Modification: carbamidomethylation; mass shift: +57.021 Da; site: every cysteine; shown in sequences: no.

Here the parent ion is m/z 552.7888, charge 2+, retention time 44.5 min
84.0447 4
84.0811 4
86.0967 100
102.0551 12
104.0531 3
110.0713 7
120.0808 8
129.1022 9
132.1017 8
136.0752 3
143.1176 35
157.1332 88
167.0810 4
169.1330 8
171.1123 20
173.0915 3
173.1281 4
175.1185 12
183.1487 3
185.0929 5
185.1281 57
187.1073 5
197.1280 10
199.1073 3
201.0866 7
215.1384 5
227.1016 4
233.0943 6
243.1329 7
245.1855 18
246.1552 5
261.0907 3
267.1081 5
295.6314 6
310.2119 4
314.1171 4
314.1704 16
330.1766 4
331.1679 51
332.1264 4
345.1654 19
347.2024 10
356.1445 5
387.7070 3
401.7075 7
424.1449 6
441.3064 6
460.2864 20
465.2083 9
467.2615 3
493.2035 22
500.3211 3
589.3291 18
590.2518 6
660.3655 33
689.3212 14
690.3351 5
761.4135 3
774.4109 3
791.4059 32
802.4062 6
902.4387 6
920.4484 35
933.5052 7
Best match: ALEMAELTAR
Certainty: 0.99
Molecular formula: C46H81N13O16S | Precursor mass error: -1.3 ppm | Backbone bonds with an ion: 8 of 9 | Protein match: Moesin (MSN, P26038) | Protein's organism: Homo sapiens | Residues the ladder does not order: A1-L2
Peak identities: {"86.10": "Imm-L/I", "157.13": "a2", "185.13": "b2", "920.45": "y8", "660.37": "y6", "791.41": "y7", "460.29": "y4", "589.33": "y5", "314.17": "b3", "102.06": "Imm-E", "175.12": "y1", "347.20": "y3", "197.13": "LT-18 internal", "201.09": "AE internal", "243.13": "LE internal", "233.09": "EM-28 internal", "902.44": "y8-18", "215.14": "LT internal", "246.16": "y2", "332.13": "EMA internal", "84.04": "Imm-E-18", "330.18": "y3-17", "314.12": "EMA-18 internal", "104.05": "Imm-M", "261.09": "EM internal", "173.09": "TA internal"}

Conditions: The origin of the sample is Homo sapiens. Experimental condition: clinical group: rheumatoid arthritis; material: CD14+ monocytes; treatment: tocilizumab; time: 4 months; method: LC-MS/MS Q Exactive. Fragmented by HCD.